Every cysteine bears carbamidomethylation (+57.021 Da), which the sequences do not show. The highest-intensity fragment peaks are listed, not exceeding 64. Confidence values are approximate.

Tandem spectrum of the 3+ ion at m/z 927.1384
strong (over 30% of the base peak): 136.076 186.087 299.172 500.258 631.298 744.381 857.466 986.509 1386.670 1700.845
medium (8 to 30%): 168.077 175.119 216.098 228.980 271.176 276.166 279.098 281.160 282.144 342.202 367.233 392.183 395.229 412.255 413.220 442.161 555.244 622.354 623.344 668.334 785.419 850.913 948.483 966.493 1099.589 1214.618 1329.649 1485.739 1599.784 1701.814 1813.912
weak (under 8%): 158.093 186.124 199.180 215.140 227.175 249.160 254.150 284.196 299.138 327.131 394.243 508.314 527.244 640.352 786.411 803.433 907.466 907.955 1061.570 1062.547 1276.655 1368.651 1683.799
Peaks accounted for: 136.076 immonium Y, 158.093 a2, 168.077 b2-H2O, 175.119 y1, 186.087 b2, 199.180 int. II-CO, 215.140 int. IT, 216.098 int. TN, 227.175 int. II, 271.176 a3, 276.166 y2, 279.098 int. DY, 281.160 b3-H2O, 282.144 b3-NH3, 284.196 int. GII, 299.172 b3, 342.202 int. ILD, 392.183 int. LDY, 394.243 b4-H2O, 395.229 b4-NH3, 412.255 b4, 442.161 int. DYY, 500.258 y4, 508.314 b5-NH3, 555.244 int. LDYY, 622.354 b6-H2O, 623.344 b6-NH3, 631.298 y5, 744.381 y6, 785.419 b7-H2O, 786.411 b7-NH3, 803.433 b7, 850.913 y15 2+, 857.466 y7, 907.466 y16 2+, 948.483 b8-H2O, 966.493 b8, 986.509 y8, 1061.570 b9-H2O, 1062.547 b9-NH3, 1099.589 y9, 1214.618 y10, 1276.655 b11-H2O, 1329.649 y11, 1368.651 y12-H2O, 1386.670 y12, 1485.739 y13, 1599.784 y14, 1683.799 y15-NH3, 1813.912 y16
Peptide call: QGIILDYYITNVGDDLELIMSHTR (firm)
Molecular formula: C123H195N31O40S
Precursor error: +1.3 ppm
Matched intensity: 84%
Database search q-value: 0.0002

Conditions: Experimental condition: organism: Metallosphaera javensis and Candidatus Micrarchaeota ARM-1; material: whole cells; treatment: co-culture with symbiont ARM-1. Proteolysis was carried out with trypsin. How were the spectra acquired? On Orbitrap Exploris 480, using HCD.